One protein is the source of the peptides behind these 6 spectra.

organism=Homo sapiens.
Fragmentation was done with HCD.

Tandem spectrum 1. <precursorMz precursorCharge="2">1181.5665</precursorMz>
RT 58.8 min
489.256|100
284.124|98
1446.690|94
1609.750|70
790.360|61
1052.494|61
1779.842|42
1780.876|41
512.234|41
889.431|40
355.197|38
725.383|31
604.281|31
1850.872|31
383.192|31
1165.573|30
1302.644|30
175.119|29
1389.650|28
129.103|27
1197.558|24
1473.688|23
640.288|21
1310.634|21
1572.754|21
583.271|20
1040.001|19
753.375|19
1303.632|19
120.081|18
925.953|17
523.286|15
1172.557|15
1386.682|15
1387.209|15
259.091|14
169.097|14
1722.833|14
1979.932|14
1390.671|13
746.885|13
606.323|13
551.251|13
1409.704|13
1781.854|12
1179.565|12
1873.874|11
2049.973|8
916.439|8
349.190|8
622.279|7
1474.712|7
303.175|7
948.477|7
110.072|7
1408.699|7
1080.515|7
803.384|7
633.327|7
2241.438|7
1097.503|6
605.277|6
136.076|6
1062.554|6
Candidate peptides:
#1 PADVEAGLYGSHLYVWDWQR (prob. 99%)
Assignments:
y1: 175.12
y2: 303.18
y3: 489.26
y4: 604.28
y5: 790.36
y6: 889.43
y7: 1052.49
y8: 1165.57
y9: 1302.64
y11: 1446.69
y12: 1609.75
y13: 1722.83
y14: 1779.84
y15: 1850.87
y15 2+: 925.95
y16: 1979.93
y17 2+: 1040.00
b2: 169.10
b3: 284.12
b4: 383.19
b5: 512.23
b6: 583.27
b7: 640.29
b8: 753.38
b9: 916.44
b12: 1197.56
b13: 1310.63
b14: 1473.69
b15: 1572.75
b17: 1873.87
b7-H2O: 622.28
a4: 355.20
a8: 725.38
p-H2O 2+: 1172.56
immonium H: 110.07
immonium Y: 136.08

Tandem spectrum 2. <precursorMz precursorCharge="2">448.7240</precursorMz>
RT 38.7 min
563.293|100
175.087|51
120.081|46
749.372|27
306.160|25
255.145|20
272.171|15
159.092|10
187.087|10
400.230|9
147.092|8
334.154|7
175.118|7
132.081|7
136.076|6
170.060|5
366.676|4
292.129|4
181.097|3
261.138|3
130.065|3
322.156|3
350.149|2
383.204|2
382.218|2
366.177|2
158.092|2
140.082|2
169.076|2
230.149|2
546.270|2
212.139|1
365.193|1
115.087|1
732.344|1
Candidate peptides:
#1 FWYQPR (prob. 99%)
Assignments:
y1: 175.12
y2: 272.17
y3: 400.23
y4: 563.29
y5: 749.37
b2: 334.15
y1-NH3: 158.09
y2-NH3: 255.15
y3-H2O: 382.22
y3-NH3: 383.20
y4-NH3: 546.27
y5-NH3: 732.34
y5-NH3 2+: 366.68
a2: 306.16
internal-YQ: 292.13
internal-WY-CO: 322.16
internal-WY: 350.15
immonium F: 120.08
immonium Y: 136.08
immonium W: 159.09

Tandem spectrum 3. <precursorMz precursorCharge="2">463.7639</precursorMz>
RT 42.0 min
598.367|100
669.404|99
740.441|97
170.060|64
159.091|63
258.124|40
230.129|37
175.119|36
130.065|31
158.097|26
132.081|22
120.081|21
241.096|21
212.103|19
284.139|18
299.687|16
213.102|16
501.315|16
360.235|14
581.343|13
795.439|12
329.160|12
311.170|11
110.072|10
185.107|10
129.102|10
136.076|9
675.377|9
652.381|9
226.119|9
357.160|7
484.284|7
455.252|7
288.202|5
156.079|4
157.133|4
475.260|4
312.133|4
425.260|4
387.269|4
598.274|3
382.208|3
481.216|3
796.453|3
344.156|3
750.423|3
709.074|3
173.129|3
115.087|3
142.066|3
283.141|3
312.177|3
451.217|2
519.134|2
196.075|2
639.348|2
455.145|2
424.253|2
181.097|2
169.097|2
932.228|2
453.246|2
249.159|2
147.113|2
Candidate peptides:
#1 WAAPNVLR (prob. 99%)
Assignments:
y1: 175.12
y2: 288.20
y3: 387.27
y4: 501.32
y5: 598.37
y5 2+: 299.69
y6: 669.40
y7: 740.44
b2: 258.12
b3: 329.16
y4-NH3: 484.28
y5-NH3: 581.34
y6-NH3: 652.38
a2: 230.13
p-NH3 2+: 455.25
internal-AP: 169.10
internal-PN: 212.10
internal-APN: 283.14
internal-PNV: 311.17
internal-APNV: 382.21
internal-PNVL: 424.25
immonium W: 159.09

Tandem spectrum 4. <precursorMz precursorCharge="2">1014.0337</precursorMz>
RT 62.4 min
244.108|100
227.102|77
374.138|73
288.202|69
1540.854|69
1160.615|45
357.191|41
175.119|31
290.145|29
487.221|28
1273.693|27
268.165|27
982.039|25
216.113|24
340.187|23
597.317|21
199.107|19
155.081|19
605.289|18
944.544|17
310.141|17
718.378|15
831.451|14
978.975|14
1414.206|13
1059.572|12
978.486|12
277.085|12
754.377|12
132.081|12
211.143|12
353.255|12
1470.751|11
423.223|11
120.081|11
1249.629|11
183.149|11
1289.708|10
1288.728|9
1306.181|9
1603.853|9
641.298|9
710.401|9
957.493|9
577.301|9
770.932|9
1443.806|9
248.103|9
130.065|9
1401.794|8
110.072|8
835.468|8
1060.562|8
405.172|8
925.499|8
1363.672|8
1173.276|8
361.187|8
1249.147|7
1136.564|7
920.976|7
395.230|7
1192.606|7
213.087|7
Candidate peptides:
#1 LPEM[Oxidation]PGLITDILLSLDDR (prob. 90%)
Assignments:
y1: 175.12
y2: 290.15
y3: 405.17
y5: 605.29
y6: 718.38
y7: 831.45
y8: 944.54
y9: 1059.57
y10: 1160.62
y11: 1273.69
y13: 1443.81
y14: 1540.85
y14 2+: 770.93
y17 2+: 957.49
b2: 211.14
b3: 340.19
b4: 487.22
b6: 641.30
b7: 754.38
y17-CH4SO 2+: 925.50
b4-CH4SO: 423.22
b6-CH4SO: 577.30
a2: 183.15
p-CH4SO 2+: 982.04
internal-PGL: 268.17
internal-PEM[Oxidation]: 374.14

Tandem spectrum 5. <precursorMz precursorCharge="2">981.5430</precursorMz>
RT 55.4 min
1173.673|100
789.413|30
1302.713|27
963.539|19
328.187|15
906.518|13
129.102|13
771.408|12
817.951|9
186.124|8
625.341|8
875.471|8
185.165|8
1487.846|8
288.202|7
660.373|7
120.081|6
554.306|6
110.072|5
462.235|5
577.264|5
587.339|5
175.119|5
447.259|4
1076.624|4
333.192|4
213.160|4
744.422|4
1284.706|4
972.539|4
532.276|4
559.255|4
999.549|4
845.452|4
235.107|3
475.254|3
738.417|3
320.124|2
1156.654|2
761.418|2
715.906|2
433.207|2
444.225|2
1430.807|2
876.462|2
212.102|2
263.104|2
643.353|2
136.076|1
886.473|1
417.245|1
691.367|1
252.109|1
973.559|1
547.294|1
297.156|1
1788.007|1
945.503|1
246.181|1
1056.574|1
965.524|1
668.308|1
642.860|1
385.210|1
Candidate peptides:
#1 LVDFGKEPLGPALAHELR (prob. 99%)
Assignments:
y1: 175.12
y2: 288.20
y3: 417.25
y4: 554.31
y5: 625.34
y6: 738.42
y8: 906.52
y9: 963.54
y10: 1076.62
y11: 1173.67
y11 2+: 587.34
y12: 1302.71
y13: 1430.81
y13 2+: 715.91
y14: 1487.85
y14 2+: 744.42
y15 2+: 817.95
y16 2+: 875.47
b2: 213.16
b3: 328.19
b4: 475.25
b5: 532.28
b6: 660.37
b7: 789.41
b8: 886.47
b9: 999.55
b10: 1056.57
y11-NH3: 1156.65
y12-H2O: 1284.71
y12-H2O 2+: 642.86
b6-NH3: 643.35
b7-H2O: 771.41
a2: 185.17
a4: 447.26
a7: 761.42
p-H2O 2+: 972.54
internal-GK: 186.12
internal-DF-CO: 235.11
internal-DF: 263.10
internal-DFG: 320.12
internal-FGK: 333.19
internal-FGKE: 462.24
immonium H: 110.07
immonium F: 120.08

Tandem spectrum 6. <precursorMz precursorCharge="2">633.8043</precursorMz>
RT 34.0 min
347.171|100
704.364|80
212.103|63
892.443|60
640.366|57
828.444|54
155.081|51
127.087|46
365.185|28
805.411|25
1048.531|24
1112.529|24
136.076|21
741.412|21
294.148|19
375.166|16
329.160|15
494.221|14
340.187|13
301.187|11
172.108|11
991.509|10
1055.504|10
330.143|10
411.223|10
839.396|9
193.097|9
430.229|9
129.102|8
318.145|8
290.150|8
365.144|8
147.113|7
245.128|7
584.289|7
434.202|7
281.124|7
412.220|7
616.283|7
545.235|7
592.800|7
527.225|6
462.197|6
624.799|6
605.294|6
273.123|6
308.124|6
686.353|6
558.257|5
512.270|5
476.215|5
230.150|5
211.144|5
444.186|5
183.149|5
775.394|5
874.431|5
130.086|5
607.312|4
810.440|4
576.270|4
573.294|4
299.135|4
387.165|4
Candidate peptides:
#1 GPGYSTPLEAM[Oxidation]K (prob. 99%)
Assignments:
y1: 147.11
y2: 294.15
y3: 365.19
y5: 607.31
y6: 704.36
y7: 805.41
y8: 892.44
y9: 1055.50
y10: 1112.53
y11 2+: 605.29
b2: 155.08
b3: 212.10
b4: 375.17
b5: 462.20
y1-H2O: 129.10
y1-NH3: 130.09
y2-CH4SO: 230.15
y3-CH4SO: 301.19
y4-CH4SO: 430.23
y4-H2O: 476.22
y6-CH4SO: 640.37
y6-H2O: 686.35
y7-CH4SO: 741.41
y8-CH4SO: 828.44
y8-H2O: 874.43
y9-CH4SO: 991.51
y10-CH4SO: 1048.53
y11-CH4SO 2+: 573.29
b5-H2O: 444.19
b6-H2O: 545.24
a2: 127.09
a4: 347.17
a5: 434.20
p-H2O 2+: 624.80
internal-PL-CO: 183.15
internal-PL: 211.14
internal-GYS: 308.12
internal-PGY: 318.15
internal-PLE: 340.19
internal-PLEA: 411.22
internal-PLEAM[Oxidation]: 558.26
immonium Y: 136.08

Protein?
Methanethiol oxidase (SELENBP1, Q13228).

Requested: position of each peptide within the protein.
GPGYSTPLEAMK (9-20), FWYQPR (190-195), WAAPNVLR (204-211), PADVEAGLYGSHLYVWDWQR (216-235), LPEMPGLITDILLSLDDR (303-320), LVDFGKEPLGPALAHELR (443-460).

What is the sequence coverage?
That is 82 of 472 residues, so 17%.